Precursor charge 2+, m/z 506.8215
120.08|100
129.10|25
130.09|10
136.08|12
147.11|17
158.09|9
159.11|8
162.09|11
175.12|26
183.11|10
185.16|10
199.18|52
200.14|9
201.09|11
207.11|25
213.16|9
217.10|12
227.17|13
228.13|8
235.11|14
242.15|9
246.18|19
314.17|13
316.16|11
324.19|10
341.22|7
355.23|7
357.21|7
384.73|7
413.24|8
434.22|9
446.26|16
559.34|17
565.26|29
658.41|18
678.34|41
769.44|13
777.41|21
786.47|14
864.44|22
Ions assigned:
ion	m/z
a2	199.18
y1-H2O	129.10
y2	246.18
y6	658.41
y1	147.11
y5	559.34
y4	446.26
y7	786.47
b2	227.17
y7-NH3	769.44
int. LAE	314.17
y1-NH3	130.09
int. VLAE	413.24
int. LQV	341.22
b3	355.23
y7-H2O^2+	384.73
y3-H2O	357.21
Assignment: LLQVLAEVK (0.99)
Modifications: none; Elemental formula: C47H85N11O13; Calculated mass: 1011.6328 Da; Share of listed intensity explained: 38%; Bond coverage: 6 of 8
Likely co-fragmented peptide: FSVLMQMR [z=2] - y1 175.12, b2 235.11, y3 434.22, y4 565.26, y5 678.34, y6 777.41, y7 864.44

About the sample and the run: Sample species: Mus musculus. Sample details: material: male germ cells; fraction: fraction 5. Cleaved with trypsin. The fragmentation method was HCD, and the measurements were made on Q Exactive HF.